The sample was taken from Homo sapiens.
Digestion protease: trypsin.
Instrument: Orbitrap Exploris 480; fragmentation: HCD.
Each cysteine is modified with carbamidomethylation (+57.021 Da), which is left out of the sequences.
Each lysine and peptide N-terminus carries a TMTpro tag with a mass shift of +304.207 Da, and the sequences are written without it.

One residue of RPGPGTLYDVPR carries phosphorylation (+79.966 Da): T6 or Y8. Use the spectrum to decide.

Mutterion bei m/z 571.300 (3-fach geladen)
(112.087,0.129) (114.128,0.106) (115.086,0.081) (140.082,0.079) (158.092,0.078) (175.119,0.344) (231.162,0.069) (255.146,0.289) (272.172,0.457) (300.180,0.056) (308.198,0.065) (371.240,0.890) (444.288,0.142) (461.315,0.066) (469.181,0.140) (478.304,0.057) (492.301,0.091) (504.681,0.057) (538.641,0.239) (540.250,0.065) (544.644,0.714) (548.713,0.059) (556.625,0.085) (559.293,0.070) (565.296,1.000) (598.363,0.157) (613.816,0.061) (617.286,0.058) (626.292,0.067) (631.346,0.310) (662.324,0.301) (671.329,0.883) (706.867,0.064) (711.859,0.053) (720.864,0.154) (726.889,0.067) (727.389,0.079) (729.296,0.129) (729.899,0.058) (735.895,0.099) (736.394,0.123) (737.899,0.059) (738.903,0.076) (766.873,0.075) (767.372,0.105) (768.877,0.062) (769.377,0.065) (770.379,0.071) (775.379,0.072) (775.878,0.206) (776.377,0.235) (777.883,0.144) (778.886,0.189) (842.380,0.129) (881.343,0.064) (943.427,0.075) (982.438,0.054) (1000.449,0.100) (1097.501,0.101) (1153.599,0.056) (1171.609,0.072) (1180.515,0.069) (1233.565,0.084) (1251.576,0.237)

The observation of b7^2 at 492.301, y5 at 729.296 and y6 at 842.380 is consistent with Y8 and inconsistent with T6. The site of modification is Y8; the peptide is RPGPGTLY[Phospho]DVPR.

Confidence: high, 99%
Fragment matches:
prec-H2O^3 565.296
y3 371.240
b9^2 671.329
y2 272.172
y1 175.119
b9-H2O^2 662.324
y2-NH3 255.146
prec-H3PO4^3 538.641
y11 1251.576
b3-NH3 598.363
b10^2 720.864
y6 842.380
imm(R-NH3) 112.087
y5 729.296
y9 1097.501
y8 1000.449
b7^2 492.301
y11-H2O 1233.565
y1-NH3 158.092
y7 943.427
b1^2 231.162
y11^2 626.292
b1 461.315
b3^2 308.198
y9-H2O^2 540.250
b8^2 613.816
y11-H2O^2 617.286
y8-H2O 982.438
b10-H2O^2 711.859